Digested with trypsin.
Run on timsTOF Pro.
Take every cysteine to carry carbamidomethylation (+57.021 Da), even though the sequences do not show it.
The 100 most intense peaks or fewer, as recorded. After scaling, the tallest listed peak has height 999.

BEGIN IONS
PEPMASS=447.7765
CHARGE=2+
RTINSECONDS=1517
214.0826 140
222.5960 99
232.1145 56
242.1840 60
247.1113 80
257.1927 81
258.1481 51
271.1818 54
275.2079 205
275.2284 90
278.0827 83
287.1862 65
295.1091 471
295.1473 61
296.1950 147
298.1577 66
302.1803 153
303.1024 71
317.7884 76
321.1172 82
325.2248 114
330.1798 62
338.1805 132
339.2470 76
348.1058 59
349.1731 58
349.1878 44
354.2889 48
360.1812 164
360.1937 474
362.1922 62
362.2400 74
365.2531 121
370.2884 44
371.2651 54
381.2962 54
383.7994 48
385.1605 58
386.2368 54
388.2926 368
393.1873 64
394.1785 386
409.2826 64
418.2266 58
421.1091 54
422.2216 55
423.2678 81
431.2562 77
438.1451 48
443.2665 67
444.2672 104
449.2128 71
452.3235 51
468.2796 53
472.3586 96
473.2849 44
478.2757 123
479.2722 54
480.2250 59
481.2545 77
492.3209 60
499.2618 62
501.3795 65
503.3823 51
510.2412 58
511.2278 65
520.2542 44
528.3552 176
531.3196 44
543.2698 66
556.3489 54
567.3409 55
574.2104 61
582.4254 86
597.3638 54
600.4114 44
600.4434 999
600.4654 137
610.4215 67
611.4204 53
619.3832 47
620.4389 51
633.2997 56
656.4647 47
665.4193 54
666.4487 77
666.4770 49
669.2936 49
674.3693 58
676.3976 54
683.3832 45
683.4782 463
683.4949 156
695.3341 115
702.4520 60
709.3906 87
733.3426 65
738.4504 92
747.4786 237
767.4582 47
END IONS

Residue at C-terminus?
That is lysine (K).

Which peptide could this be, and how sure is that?
FM[+15.9949]VLLKK [confident]

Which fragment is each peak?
{"275.21": "y2+", "388.29": "y3+", "501.38": "y4+", "600.44": "y5+", "747.48": "y6+", "295.11": "b2+", "394.18": "b3+", "371.27": "y3-NH3+", "683.48": "y6-CH4SO+", "330.18": "b3-CH4SO+", "443.27": "b4-CH4SO+", "556.35": "b5-CH4SO+", "360.19": "internal M[+15.9949]VL"}

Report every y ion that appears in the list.
y2, y3, y4, y5 and y6.

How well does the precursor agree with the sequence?
Theoretical m/z = 447.7777, thus error = -2.7 ppm.

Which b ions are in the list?
b2 and b3.